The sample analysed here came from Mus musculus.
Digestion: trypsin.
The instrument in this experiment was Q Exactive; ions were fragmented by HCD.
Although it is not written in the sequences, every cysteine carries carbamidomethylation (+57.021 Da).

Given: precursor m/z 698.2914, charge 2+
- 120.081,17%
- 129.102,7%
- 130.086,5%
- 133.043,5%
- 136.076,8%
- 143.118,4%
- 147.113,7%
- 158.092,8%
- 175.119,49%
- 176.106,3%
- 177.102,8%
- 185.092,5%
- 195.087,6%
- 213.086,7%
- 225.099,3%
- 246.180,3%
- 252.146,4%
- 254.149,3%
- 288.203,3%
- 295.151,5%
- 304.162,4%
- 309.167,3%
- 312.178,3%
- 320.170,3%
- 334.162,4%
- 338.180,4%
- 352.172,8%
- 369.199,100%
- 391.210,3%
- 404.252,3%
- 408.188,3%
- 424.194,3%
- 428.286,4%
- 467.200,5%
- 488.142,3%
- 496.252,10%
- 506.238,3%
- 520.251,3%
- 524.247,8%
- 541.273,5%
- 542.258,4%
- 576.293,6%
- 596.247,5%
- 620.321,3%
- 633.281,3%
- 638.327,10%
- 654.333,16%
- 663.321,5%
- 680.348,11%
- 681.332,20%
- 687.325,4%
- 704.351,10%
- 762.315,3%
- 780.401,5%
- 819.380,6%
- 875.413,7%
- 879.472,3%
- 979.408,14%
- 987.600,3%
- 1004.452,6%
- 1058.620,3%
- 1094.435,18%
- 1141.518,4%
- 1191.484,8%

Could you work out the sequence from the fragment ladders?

The precursor at m/z 698.2914, charge 2+, has a neutral mass of 1394.568 Da.

We read the y series from the C-terminus, starting from water plus a proton (19.018):
y1 175.119: +156.101 = R
y2 288.203: +113.084 = L/I
y4 576.293: +288.090 = tentatively C(+57.02) + Q, order unknown
y5 704.351: +128.058 = Q
y6 819.380: +115.029 = D
y7 979.408: +160.028 = C(+57.02)
y8 1094.435: +115.027 = D
y9 1191.484: +97.049 = P
Gap from the last y ion to MH+: 204.09 = tentatively F + G, order unknown

Together the steps give <204.09>PDCDQ<288.090>LR, with each open stretch written as its mass. Mass does not tell L from I, so L stands for either.

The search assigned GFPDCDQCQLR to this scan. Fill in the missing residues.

Gap 204.09 -> GF (204.090)
Gap 288.090 -> C[Carbamidomethyl]Q (288.089)
The whole peptide comes to 1394.571 Da, against 1394.568 measured.

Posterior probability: 99%
Ion assignments: 175.119 y1 | 1094.435 y8 | 120.081 imm. F | 979.408 y7 | 704.351 y5 | 177.102 a2 | 158.092 y1-NH3 | 1191.484 y9 | 819.380 y6 | 576.293 y4 | 596.247 y9++ | 133.043 imm. C(cam) | 687.325 y5-NH3 | 288.203 y2 | 488.142 internal PDCD